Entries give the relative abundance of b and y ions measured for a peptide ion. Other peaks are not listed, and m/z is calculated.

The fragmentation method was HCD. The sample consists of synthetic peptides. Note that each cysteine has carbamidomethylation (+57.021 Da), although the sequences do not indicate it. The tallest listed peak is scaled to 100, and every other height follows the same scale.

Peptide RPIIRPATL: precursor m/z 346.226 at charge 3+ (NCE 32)
132.102 ; intensité 100 y1
233.150 ; intensité 11 y2
254.161 ; intensité 38 b2
318.719 ; intensité 79 b5 2+
367.245 ; intensité 66 b3
402.764 ; intensité 80 b7 2+
453.288 ; intensité 12 b8 2+
480.329 ; intensité 31 b4
557.341 ; intensité 8 y5

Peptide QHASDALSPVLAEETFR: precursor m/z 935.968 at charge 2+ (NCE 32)
175.119 ; intensité 17 y1
266.125 ; intensité 40 b2
322.187 ; intensité 5 y2
337.162 ; intensité 26 b3
423.235 ; intensité 13 y3
424.194 ; intensité 5 b4
539.221 ; intensité 3 b5
552.278 ; intensité 16 y4
610.258 ; intensité 12 b6
681.320 ; intensité 8 y5
723.342 ; intensité 10 b7
752.357 ; intensité 20 y6
810.374 ; intensité 6 b8
865.441 ; intensité 17 y7
871.939 ; intensité 10 y16 2+
964.510 ; intensité 5 y8
1061.563 ; intensité 100 y9
1148.595 ; intensité 82 y10
1261.679 ; intensité 41 y11
1332.716 ; intensité 45 y12
1447.743 ; intensité 15 y13
1534.775 ; intensité 42 y14
1605.812 ; intensité 49 y15

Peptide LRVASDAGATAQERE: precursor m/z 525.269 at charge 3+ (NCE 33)
148.060 ; intensité 9 y1
220.653 ; intensité 1 b4 2+
264.169 ; intensité 1 b5 2+
270.192 ; intensité 4 b2
281.135 ; intensité 6 y4 2+
304.162 ; intensité 16 y2
316.654 ; intensité 7 y5 2+
321.682 ; intensité 10 b6 2+
357.201 ; intensité 12 b7 2+
367.177 ; intensité 11 y6 2+
369.261 ; intensité 2 b3
385.711 ; intensité 14 b8 2+
402.696 ; intensité 2 y7 2+
421.230 ; intensité 6 b9 2+
433.204 ; intensité 35 y3
440.298 ; intensité 9 b4
471.754 ; intensité 12 b10 2+
507.272 ; intensité 2 b11 2+
527.330 ; intensité 6 b5
561.263 ; intensité 100 y4
632.300 ; intensité 96 y5
642.357 ; intensité 91 b6
713.394 ; intensité 28 b7
713.873 ; intensité 3 b14 2+
733.348 ; intensité 79 y6
770.416 ; intensité 94 b8
804.385 ; intensité 9 y7
841.453 ; intensité 42 b9
861.406 ; intensité 15 y8
932.443 ; intensité 1 y9
942.500 ; intensité 5 b10
1013.537 ; intensité 2 b11

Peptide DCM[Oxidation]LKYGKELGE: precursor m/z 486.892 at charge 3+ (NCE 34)
148.060 ; intensité 100 y1
205.082 ; intensité 50 y2
276.065 ; intensité 45 b2
316.666 ; intensité 1 y6 2+
318.166 ; intensité 7 y3
332.643 ; intensité 3 b5 2+
398.198 ; intensité 8 y7 2+
423.100 ; intensité 42 b3
447.209 ; intensité 3 y4
462.245 ; intensité 18 y8 2+
506.733 ; intensité 1 b8 2+
518.787 ; intensité 12 y9 2+
536.184 ; intensité 7 b4
571.254 ; intensité 4 b9 2+
575.304 ; intensité 9 y5
592.305 ; intensité 36 y10 2+
627.797 ; intensité 2 b10 2+
632.325 ; intensité 35 y6
656.307 ; intensité 1 b11 2+
664.279 ; intensité 2 b5
672.320 ; intensité 9 y11 2+
795.388 ; intensité 28 y7
827.343 ; intensité 1 b6
884.364 ; intensité 1 b7
923.483 ; intensité 5 y8
1036.567 ; intensité 2 y9

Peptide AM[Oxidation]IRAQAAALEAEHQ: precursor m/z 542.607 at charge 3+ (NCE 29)
147.076 ; intensité 15 y1
219.080 ; intensité 13 b2
244.636 ; intensité 1 b4 2+
284.135 ; intensité 50 y2
307.132 ; intensité 1 y5 2+
332.164 ; intensité 1 b3
344.184 ; intensité 44 b6 2+
363.674 ; intensité 20 y6 2+
379.703 ; intensité 89 b7 2+
399.193 ; intensité 2 y7 2+
413.178 ; intensité 18 y3
415.221 ; intensité 66 b8 2+
450.740 ; intensité 24 b9 2+
484.215 ; intensité 60 y4
488.265 ; intensité 4 b4
507.282 ; intensité 4 b10 2+
559.302 ; intensité 8 b5
571.803 ; intensité 1 b11 2+
613.258 ; intensité 100 y5
647.829 ; intensité 6 y12 2+
687.361 ; intensité 30 b6
704.371 ; intensité 28 y13 2+
726.342 ; intensité 63 y6
758.398 ; intensité 55 b7
777.888 ; intensité 3 y14 2+
797.379 ; intensité 56 y7
829.435 ; intensité 47 b8
868.416 ; intensité 13 y8
900.472 ; intensité 80 b9
939.453 ; intensité 6 y9
1013.556 ; intensité 6 b10

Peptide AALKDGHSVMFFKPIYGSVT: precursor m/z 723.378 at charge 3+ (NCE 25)
110.071 ; intensité 4 H immonium
120.066 ; intensité 55 y1
143.081 ; intensité 9 b2
219.134 ; intensité 34 y2
256.166 ; intensité 7 b3
306.166 ; intensité 2 y3
347.188 ; intensité 19 b7 2+
363.187 ; intensité 3 y4
384.261 ; intensité 2 b4
390.704 ; intensité 54 b8 2+
440.238 ; intensité 51 b9 2+
499.287 ; intensité 9 b5
505.758 ; intensité 41 b10 2+
526.251 ; intensité 7 y5
579.292 ; intensité 28 b11 2+
639.335 ; intensité 10 y6
645.334 ; intensité 38 y11 2+
652.826 ; intensité 22 b12 2+
693.368 ; intensité 18 b7
716.874 ; intensité 13 b13 2+
736.388 ; intensité 18 y7
738.384 ; intensité 2 y13 2+
765.400 ; intensité 4 b14 2+
780.400 ; intensité 11 b8
821.942 ; intensité 24 b15 2+
835.424 ; intensité 2 y15 2+
864.483 ; intensité 11 y8
879.468 ; intensité 18 b9
892.937 ; intensité 3 y16 2+
903.474 ; intensité 15 b16 2+
931.985 ; intensité 16 b17 2+
956.985 ; intensité 3 y17 2+
975.501 ; intensité 100 b18 2+
1010.509 ; intensité 14 b10
1011.551 ; intensité 27 y9
1013.527 ; intensité 4 y18 2+
1025.035 ; intensité 20 b19 2+
1157.577 ; intensité 12 b11
1158.619 ; intensité 21 y10
1289.660 ; intensité 17 y11
1304.646 ; intensité 19 b12
1388.728 ; intensité 2 y12
1432.741 ; intensité 5 b13

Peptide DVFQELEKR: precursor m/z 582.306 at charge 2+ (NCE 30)
175.119 ; intensité 12 y1
215.103 ; intensité 32 b2
303.214 ; intensité 27 y2
337.695 ; intensité 1 y5 2+
362.171 ; intensité 9 b3
401.725 ; intensité 10 y6 2+
432.257 ; intensité 11 y3
475.259 ; intensité 100 y7 2+
490.230 ; intensité 3 b4
524.793 ; intensité 16 y8 2+
545.341 ; intensité 23 y4
619.272 ; intensité 6 b5
674.383 ; intensité 50 y5
732.356 ; intensité 2 b6
802.442 ; intensité 45 y6
861.399 ; intensité 2 b7
949.510 ; intensité 54 y7

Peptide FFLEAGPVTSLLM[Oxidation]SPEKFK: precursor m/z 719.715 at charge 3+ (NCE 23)
147.113 ; intensité 1 y1
294.181 ; intensité 1 y2
295.144 ; intensité 42 b2
408.228 ; intensité 12 b3
422.276 ; intensité 1 y3
537.271 ; intensité 7 b4
608.308 ; intensité 5 b5
648.372 ; intensité 1 y5
648.847 ; intensité 1 y11 2+
665.329 ; intensité 2 b6
735.404 ; intensité 1 y6
746.908 ; intensité 11 y13 2+
775.418 ; intensité 39 y14 2+
810.937 ; intensité 47 y15 2+
861.451 ; intensité 1 b8
875.458 ; intensité 53 y16 2+
882.439 ; intensité 1 y7
932.000 ; intensité 100 y17 2+
932.482 ; intensité 100 b17 2+
995.523 ; intensité 1 y8
1005.534 ; intensité 5 y18 2+
1006.016 ; intensité 6 b18 2+
1108.607 ; intensité 1 y9
1195.639 ; intensité 1 y10
1296.687 ; intensité 1 y11

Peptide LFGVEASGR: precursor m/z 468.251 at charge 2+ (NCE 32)
175.119 ; intensité 3 y1
232.140 ; intensité 1 y2
261.160 ; intensité 14 b2
309.664 ; intensité 1 y6 2+
318.181 ; intensité 11 b3
319.172 ; intensité 5 y3
390.210 ; intensité 16 y4
411.709 ; intensité 2 y8 2+
519.252 ; intensité 31 y5
618.321 ; intensité 9 y6
675.342 ; intensité 100 y7
822.410 ; intensité 21 y8

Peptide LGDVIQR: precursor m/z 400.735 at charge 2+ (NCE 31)
171.113 ; intensité 14 b2
175.119 ; intensité 21 y1
258.169 ; intensité 1 y4 2+
286.140 ; intensité 23 b3
303.178 ; intensité 11 y2
385.208 ; intensité 3 b4
416.262 ; intensité 29 y3
515.330 ; intensité 42 y4
630.357 ; intensité 38 y5
687.378 ; intensité 100 y6